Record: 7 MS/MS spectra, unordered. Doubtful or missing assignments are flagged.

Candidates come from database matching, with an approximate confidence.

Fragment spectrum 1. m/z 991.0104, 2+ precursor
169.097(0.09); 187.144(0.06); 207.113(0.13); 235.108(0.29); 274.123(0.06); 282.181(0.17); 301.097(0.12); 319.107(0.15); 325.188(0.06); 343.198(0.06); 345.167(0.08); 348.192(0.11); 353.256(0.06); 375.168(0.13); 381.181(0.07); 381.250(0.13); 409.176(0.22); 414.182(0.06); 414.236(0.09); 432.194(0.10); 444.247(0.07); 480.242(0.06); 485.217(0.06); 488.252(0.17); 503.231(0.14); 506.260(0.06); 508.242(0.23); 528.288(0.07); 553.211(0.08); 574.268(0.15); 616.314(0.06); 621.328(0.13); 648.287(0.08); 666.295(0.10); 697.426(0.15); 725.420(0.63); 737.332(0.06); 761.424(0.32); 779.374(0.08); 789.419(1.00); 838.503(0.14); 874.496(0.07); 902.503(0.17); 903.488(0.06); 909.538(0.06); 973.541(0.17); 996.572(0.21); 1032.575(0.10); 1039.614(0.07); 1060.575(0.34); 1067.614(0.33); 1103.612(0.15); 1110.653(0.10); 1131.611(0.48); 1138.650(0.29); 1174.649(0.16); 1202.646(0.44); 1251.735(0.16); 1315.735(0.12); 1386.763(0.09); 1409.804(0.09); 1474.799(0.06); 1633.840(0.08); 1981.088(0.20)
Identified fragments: 409.176 (y3 +M(ox)S(fo)K) | 508.242 (y4 +V) | 621.328 (y5 +L) | 789.419 (y7 +PA) | 902.503 (y8 +L) | 973.541 (y9 +A) | 1060.575 (y10 +S) | 1131.611 (y11 +A) | 1202.646 (y12 +A) | 1315.735 (y13 +L) | 1386.763 (y14 +A) | 1633.840 (y16 +C(cam)S) | 235.108 (b2 +YA) | 348.192 (b3 +I) | 666.295 (b6 +C(cam)SA) | 779.374 (b7 +L) | 444.247 (y4-CH4SO) | 725.420 (y7-CH4SO) | 838.503 (y8-CH4SO) | 909.538 (y9-CH4SO) | 996.572 (y10-CH4SO) | 1067.614 (y11-CH4SO) | 1138.650 (y12-CH4SO) | 1251.735 (y13-CH4SO) | 1409.804 (y15-CH4SO) | 648.287 (b6-H2O) | 207.113 (a2) | 169.097 (int. PA) | 274.123 (int. IC(cam)) | 282.181 (int. ALP) | 301.097 (int. C(cam)SA-H2O) | 319.107 (int. C(cam)SA) | 343.198 (int. SALA) | 381.250 (int. PALV) | 432.194 (int. AIC(cam)S) | 528.288 (int. PALVM(ox))
Rank 1: YAIC(cam)SALAASALPALVM(ox)S(fo)K
Chance of being right: 90%
Formula: C87H145N21O27S2 | Mass error: +0.1 ppm | Bonds covered: 13 of 18 | Neutral mass: 1980.006 Da

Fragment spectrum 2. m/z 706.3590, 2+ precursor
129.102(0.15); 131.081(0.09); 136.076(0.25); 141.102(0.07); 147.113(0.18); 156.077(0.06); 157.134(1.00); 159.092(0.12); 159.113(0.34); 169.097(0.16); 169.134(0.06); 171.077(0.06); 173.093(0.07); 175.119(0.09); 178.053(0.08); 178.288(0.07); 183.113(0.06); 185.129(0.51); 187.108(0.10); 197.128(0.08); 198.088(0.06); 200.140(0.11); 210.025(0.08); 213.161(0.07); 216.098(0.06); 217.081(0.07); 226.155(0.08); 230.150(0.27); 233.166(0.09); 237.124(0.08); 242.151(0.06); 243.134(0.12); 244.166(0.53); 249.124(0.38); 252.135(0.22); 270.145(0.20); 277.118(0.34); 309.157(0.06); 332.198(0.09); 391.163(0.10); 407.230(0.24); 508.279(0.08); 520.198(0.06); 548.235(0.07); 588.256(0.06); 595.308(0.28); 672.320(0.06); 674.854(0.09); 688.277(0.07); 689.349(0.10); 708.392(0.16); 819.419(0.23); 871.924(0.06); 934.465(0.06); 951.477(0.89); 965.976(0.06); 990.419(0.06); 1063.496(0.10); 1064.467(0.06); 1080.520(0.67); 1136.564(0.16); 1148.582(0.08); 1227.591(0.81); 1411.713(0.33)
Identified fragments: 147.113 (y1 +K) | 244.166 (y2 +P) | 407.230 (y3 +Y) | 508.279 (y4 +T) | 595.308 (y5 +S) | 708.392 (y6 +L) | 951.477 (y8 +NT(fo)) | 1080.520 (y9 +E) | 1227.591 (y10 +F) | 185.129 (b2 +AI) | 332.198 (b3 +F) | 129.102 (y1-H2O) | 226.155 (y2-H2O) | 819.419 (y7-H2O) | 1063.496 (y9-NH3) | 157.134 (a2) | 1411.713 (precursor) | 243.134 (int. T(fo)L) | 249.124 (int. FE-CO) | 277.118 (int. FE) | 391.163 (int. FEN) | 136.076 (imm Y)
Rank 1: AIFENT(fo)LSTYPK
Chance of being right: 90%
Formula: C65H98N14O21 | Mass error: +0.2 ppm | Bonds covered: 9 of 11 | Neutral mass: 1410.703 Da

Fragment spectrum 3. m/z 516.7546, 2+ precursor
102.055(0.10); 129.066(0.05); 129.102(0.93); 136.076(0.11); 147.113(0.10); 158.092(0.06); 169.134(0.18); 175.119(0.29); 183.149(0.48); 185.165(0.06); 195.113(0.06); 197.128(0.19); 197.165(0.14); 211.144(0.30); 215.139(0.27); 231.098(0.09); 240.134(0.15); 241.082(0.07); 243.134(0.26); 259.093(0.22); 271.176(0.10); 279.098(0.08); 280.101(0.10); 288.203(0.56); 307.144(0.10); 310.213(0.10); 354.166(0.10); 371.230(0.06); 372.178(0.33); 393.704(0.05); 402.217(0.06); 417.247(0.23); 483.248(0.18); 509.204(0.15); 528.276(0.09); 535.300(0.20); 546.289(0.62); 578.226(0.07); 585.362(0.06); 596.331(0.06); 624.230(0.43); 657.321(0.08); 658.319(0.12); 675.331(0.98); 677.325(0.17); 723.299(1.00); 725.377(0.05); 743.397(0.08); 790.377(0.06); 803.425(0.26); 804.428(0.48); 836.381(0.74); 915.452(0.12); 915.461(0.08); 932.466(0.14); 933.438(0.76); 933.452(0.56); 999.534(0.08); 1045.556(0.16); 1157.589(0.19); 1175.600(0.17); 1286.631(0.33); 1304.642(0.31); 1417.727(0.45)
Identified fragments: 147.113 (y1 +K) | 307.144 (y2 +C(cam)) | 509.204 (y4 +S(fo)S) | 624.230 (y5 +D) | 723.299 (y6 +V) | 836.381 (y7 +L) | 933.438 (y8 +P) | 197.128 (b2 +VP) | 310.213 (b3 +L) | 129.102 (y1-H2O) | 169.134 (a2)
Rank 1: VPLVDS(fo)SC(cam)K
Chance of being right: 45%
Lower-ranked matches: VPLVDSS(fo)C(cam)K - 45%
Neutral mass: 1031.495 Da

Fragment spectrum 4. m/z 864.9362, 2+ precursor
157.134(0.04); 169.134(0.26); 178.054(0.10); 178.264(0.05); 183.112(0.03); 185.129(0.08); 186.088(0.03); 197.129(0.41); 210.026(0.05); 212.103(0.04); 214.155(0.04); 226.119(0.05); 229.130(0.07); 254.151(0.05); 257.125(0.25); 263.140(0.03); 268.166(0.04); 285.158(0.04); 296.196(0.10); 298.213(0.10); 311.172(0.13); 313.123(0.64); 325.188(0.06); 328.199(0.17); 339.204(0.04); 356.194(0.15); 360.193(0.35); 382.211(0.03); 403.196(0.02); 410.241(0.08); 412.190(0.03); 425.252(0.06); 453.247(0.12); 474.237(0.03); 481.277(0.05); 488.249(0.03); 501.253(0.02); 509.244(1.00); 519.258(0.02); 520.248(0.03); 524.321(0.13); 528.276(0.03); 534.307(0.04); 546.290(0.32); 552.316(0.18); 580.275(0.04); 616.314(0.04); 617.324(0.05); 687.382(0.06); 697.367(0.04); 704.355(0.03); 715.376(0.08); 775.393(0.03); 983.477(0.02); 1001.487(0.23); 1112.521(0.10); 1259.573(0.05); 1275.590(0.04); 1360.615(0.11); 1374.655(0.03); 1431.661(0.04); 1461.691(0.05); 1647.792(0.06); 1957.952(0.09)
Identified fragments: 546.290 (y6) | 617.324 (y7 +A) | 704.355 (y8 +S) | 775.393 (y9 +A) | 1001.487 (y11 +PE) | 501.253 (y11^2+) | 1259.573 (y13 +ET(fo)) | 1360.615 (y14 +T) | 1431.661 (y15 +A) | 185.129 (b2 +AL) | 298.213 (b3 +L) | 528.276 (y6-H2O) | 983.477 (y11-H2O) | 1112.521 (y12-H2O) | 157.134 (a2)
Rank 1: ALLATET(fo)PEASAPGTSGK
Chance of being right: 90%
Formula: C73H121N19O29 | Mass error: +0.1 ppm | Bonds covered: 9 of 17 | Neutral mass: 1727.858 Da

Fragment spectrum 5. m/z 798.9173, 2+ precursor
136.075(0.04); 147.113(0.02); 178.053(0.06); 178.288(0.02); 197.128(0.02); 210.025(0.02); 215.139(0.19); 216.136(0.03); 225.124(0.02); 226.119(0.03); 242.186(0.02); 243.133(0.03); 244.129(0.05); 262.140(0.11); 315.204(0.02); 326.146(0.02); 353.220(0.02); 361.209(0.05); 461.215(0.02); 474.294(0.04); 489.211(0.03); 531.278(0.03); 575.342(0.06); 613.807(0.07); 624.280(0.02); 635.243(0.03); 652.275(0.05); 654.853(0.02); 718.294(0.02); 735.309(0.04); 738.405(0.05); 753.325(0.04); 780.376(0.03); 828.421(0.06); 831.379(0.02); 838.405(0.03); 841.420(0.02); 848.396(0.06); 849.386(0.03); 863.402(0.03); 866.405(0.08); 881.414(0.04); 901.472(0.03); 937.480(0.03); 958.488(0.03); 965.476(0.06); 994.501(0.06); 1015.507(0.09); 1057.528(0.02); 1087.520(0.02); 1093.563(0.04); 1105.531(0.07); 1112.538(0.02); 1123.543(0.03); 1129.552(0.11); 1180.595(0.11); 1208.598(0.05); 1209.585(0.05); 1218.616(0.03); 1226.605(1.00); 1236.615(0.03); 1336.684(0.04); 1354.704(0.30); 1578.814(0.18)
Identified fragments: 147.113 (y1 +K) | 262.140 (y2 +S(fo)) | 361.209 (y3 +V) | 474.294 (y4 +L) | 575.342 (y5 +T) | 738.405 (y6 +Y) | 901.472 (y7 +Y) | 958.488 (y8 +G) | 1015.507 (y9 +G) | 1129.552 (y10 +N) | 1226.605 (y11 +P) | 613.807 (y11^2+) | 1354.704 (y12 +K) | 243.133 (b2 +EI) | 1123.543 (b10) | 1236.615 (b11 +L) | 244.129 (y2-H2O) | 1112.538 (y10-NH3) | 1208.598 (y11-H2O) | 1209.585 (y11-NH3) | 1336.684 (y12-H2O) | 225.124 (b2-H2O) | 353.220 (b3-H2O) | 841.420 (b8-H2O) | 1105.531 (b10-H2O) | 1218.616 (b11-H2O) | 215.139 (a2) | 242.186 (int. IK) | 326.146 (int. PNGG) | 489.211 (int. PNGGY) | 652.275 (int. PNGGYY) | 136.075 (imm Y)
Rank 1: EIKPNGGYYTLVS(fo)K
Chance of being right: 90%
Formula: C73H113N17O23 | Mass error: +0.3 ppm | Bonds covered: 12 of 13 | Neutral mass: 1595.820 Da

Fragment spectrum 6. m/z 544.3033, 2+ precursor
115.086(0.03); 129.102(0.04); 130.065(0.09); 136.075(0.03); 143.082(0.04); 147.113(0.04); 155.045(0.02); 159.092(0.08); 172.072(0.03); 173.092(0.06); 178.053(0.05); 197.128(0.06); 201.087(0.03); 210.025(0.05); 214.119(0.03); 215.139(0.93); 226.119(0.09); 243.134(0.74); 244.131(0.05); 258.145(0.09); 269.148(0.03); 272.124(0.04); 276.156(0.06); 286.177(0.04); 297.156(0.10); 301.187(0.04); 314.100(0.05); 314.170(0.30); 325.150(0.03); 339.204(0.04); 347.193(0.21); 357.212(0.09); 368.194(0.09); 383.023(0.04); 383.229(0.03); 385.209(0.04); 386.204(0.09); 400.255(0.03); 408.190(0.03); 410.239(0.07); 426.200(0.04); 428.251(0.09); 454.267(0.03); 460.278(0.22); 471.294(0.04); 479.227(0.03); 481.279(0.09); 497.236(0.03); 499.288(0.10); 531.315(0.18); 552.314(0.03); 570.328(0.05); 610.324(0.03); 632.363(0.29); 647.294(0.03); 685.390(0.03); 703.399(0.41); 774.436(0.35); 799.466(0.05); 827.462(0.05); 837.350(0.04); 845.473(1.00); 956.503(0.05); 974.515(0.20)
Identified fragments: 147.113 (y1 +K) | 276.156 (y2 +T(fo)) | 347.193 (y3 +A) | 460.278 (y4 +L) | 531.315 (y5 +A) | 632.363 (y6 +T) | 703.399 (y7 +A) | 774.436 (y8 +A) | 845.473 (y9 +A) | 974.515 (y10 +E) | 243.134 (b2 +LE) | 314.170 (b3 +A) | 385.209 (b4 +A) | 129.102 (y1-H2O) | 258.145 (y2-H2O) | 685.390 (y7-H2O) | 827.462 (y9-H2O) | 956.503 (y10-H2O) | 610.324 (b7-H2O) | 215.139 (a2) | 286.177 (a3) | 357.212 (a4) | 115.086 (int. AA-CO) | 143.082 (int. AA) | 173.092 (int. AT) | 201.087 (int. EA) | 214.119 (int. AAA) | 226.119 (int. AAT-H2O) | 244.131 (int. AAT) | 272.124 (int. EAA)
Rank 1: LEAAATALAT(fo)K
Chance of being right: 90%
Formula: C47H82N12O17 | Mass error: -0.0 ppm | Bonds covered: 10 of 10 | Neutral mass: 1086.592 Da

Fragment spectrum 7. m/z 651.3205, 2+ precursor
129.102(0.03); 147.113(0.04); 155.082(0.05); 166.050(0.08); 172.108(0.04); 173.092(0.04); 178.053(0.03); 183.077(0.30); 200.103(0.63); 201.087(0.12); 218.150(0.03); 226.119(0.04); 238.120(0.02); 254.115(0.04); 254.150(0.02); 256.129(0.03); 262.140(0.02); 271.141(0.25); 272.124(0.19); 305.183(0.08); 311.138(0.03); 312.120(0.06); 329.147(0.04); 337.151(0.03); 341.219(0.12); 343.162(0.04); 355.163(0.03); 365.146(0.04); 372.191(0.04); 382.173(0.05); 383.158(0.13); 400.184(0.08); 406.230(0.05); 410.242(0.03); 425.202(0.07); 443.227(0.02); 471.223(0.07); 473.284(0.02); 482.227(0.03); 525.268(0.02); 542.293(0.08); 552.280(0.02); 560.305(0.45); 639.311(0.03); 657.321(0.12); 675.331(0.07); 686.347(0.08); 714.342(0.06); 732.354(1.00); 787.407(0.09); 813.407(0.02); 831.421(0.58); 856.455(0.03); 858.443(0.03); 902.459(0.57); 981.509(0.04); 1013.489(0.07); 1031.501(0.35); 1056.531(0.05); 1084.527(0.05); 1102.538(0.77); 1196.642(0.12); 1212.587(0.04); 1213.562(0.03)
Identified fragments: 147.113 (y1 +K) | 218.150 (y2 +A) | 305.183 (y3 +S) | 406.230 (y4 +T) | 560.305 (y6 +PG) | 675.331 (y7 +S(fo)) | 732.354 (y8 +G) | 831.421 (y9 +V) | 902.459 (y10 +A) | 1031.501 (y11 +E) | 1102.538 (y12 +A) | 200.103 (b2 +AQ) | 271.141 (b3 +A) | 400.184 (b4 +E) | 471.223 (b5 +A) | 129.102 (y1-H2O) | 542.293 (y6-H2O) | 657.321 (y7-H2O) | 714.342 (y8-H2O) | 813.407 (y9-H2O) | 1013.489 (y11-H2O) | 1084.527 (y12-H2O) | 1212.587 (y13-H2O) | 1213.562 (y13-NH3) | 183.077 (b2-NH3) | 254.115 (b3-NH3) | 382.173 (b4-H2O) | 383.158 (b4-NH3) | 552.280 (b6-H2O) | 172.108 (a2) | 372.191 (a4) | 443.227 (a5) | 155.082 (int. PG) | 173.092 (int. AE-CO) | 201.087 (int. AE) | 238.120 (int. PGT-H2O) | 256.129 (int. PGT) | 272.124 (int. AEA) | 311.138 (int. QAE-H2O) | 329.147 (int. QAE) | 343.162 (int. AVGS(fo))
Rank 1: AQAEAVGS(fo)PGTSAK
Chance of being right: 90%
Formula: C53H88N16O22 | Mass error: +0.4 ppm | Bonds covered: 11 of 13 | Neutral mass: 1300.626 Da

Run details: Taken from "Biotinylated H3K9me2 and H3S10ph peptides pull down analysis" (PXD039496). The sample was taken from Mus musculus. The proteins underwent trypsin digestion. The mass spectrometer used for acquisition was Orbitrap Fusion Lumos. Fragment peaks have been charge-reduced to 1+ wherever their charge could be determined.